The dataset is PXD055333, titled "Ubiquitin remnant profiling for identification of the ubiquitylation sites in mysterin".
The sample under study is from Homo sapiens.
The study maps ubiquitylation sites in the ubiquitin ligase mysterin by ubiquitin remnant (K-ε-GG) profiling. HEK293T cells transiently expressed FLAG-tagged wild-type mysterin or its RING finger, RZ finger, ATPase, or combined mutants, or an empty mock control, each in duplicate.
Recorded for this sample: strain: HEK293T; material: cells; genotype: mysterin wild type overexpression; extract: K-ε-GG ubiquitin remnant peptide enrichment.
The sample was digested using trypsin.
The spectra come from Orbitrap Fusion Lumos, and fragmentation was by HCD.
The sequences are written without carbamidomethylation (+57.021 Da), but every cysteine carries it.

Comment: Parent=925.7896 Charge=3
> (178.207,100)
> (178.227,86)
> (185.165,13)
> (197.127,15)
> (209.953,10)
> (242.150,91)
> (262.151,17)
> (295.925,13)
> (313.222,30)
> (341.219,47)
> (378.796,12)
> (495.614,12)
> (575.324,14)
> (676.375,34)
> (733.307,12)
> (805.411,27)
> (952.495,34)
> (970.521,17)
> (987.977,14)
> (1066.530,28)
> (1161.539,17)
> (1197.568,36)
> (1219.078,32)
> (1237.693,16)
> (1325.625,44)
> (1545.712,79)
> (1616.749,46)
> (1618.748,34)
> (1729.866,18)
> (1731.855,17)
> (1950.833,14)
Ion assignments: b3+ at 242.150, y2+ at 262.151, a4+ at 313.222, b4+ at 341.219, y4+ at 575.324, y5+ at 676.375, y6+ at 805.411, y7+ at 952.495, y8+ at 1066.530, y19++ at 1161.539, y9+ at 1197.568, y10+ at 1325.625, y12+ at 1545.712, y13+ at 1616.749
Possible sequences: {"GALVLGYEGWLAGYQMNFETAK[GG]SR": "almost certain, 99%"}
Chemical formula: C125H187N33O37S
Calculated mass: 2774.3486 Da
Bonds covered: 13 of 23
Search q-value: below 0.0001
Protein match: Non-selective voltage-gated ion channel VDAC1 (VDAC1, P21796)
Location: 140-163
Protein's organism: Homo sapiens